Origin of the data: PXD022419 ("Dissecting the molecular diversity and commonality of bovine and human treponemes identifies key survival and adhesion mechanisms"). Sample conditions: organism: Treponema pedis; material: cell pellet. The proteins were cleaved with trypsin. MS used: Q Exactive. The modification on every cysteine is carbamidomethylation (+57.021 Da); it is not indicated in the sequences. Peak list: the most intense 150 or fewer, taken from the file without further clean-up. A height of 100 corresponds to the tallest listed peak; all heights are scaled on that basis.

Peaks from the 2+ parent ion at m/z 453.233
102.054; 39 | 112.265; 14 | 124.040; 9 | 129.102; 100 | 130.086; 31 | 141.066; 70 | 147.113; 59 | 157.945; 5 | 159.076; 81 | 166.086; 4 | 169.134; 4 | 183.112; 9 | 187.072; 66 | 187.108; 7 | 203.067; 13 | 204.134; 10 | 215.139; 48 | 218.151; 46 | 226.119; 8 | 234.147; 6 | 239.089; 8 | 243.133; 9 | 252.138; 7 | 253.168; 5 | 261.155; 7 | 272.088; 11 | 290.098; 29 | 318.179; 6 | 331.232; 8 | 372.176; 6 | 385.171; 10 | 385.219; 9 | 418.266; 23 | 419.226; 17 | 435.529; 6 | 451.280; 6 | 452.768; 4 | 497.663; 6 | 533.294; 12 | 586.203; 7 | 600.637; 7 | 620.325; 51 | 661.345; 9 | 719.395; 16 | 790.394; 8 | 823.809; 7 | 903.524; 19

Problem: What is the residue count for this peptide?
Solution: Number of residues: 9.

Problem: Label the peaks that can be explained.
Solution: 147.113 (y1), 218.151 (y2), 331.232 (y3), 418.266 (y4), 533.294 (y5), 620.325 (y6), 719.395 (y7), 187.072 (b2), 129.102 (y1-H2O), 130.086 (y1-NH3), 159.076 (a2), 187.108 (internal VS), 203.067 (internal SD), 272.088 (internal SDS-H2O), 290.098 (internal SDS), 102.054 (imm(E))

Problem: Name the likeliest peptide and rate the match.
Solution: GEVSDSLAK, firm
Probable co-eluting peptide: IEELTGNK [z=2] - 243.133 (b2), 261.155 (y2), 318.179 (y3), 372.176 (b3), 419.226 (y4), 790.394 (y7)